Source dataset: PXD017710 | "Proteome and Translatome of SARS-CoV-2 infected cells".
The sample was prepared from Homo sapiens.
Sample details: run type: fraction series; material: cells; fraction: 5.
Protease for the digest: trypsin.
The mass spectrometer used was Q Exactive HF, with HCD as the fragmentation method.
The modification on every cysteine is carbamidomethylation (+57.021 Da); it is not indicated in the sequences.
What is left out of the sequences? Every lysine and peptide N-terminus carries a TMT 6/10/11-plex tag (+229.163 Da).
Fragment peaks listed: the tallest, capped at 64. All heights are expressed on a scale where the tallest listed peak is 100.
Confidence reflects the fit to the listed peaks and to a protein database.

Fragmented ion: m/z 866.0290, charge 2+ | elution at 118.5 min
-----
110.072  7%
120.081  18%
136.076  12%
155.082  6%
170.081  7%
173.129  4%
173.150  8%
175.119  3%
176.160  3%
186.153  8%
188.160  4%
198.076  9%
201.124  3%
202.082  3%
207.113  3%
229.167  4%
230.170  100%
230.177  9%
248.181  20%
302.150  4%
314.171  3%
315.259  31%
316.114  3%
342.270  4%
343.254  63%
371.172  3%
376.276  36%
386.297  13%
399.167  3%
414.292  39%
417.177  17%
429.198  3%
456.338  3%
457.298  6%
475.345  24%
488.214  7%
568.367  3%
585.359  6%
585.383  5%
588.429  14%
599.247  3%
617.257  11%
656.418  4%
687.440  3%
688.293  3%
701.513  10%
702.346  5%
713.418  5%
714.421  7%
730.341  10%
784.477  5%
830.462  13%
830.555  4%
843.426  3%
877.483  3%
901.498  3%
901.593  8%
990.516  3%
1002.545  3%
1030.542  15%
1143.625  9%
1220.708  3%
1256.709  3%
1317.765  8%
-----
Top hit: LAPGFDAELIVK, 0.99
Mods: only the fixed ones; Elemental formula: C76[13C]8H137N15[15N]2O21; Monoisotopic mass: 1730.0384 Da; Error: +2.9 ppm; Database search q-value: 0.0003
Ion assignments: 120.081 -> imm(F) | 155.082 -> internal PG | 230.170 -> cleaved tag | 302.150 -> internal PGF | 314.171 -> internal AEL | 315.259 -> a1 | 316.114 -> internal DAE | 343.254 -> b1 | 376.276 -> y1 | 386.297 -> a2 | 414.292 -> b2 | 417.177 -> internal PGFD | 429.198 -> internal DAEL | 475.345 -> y2 | 488.214 -> internal PGFDA | 568.367 -> b4 | 588.429 -> y3 | 617.257 -> internal PGFDAE | 701.513 -> y4 | 830.462 -> b6 | 830.555 -> y5 | 901.498 -> b7 | 901.593 -> y6 | 1002.545 -> a8 | 1030.542 -> b8 | 1143.625 -> b9 | 1220.708 -> y9 | 1256.709 -> b10 | 1317.765 -> y10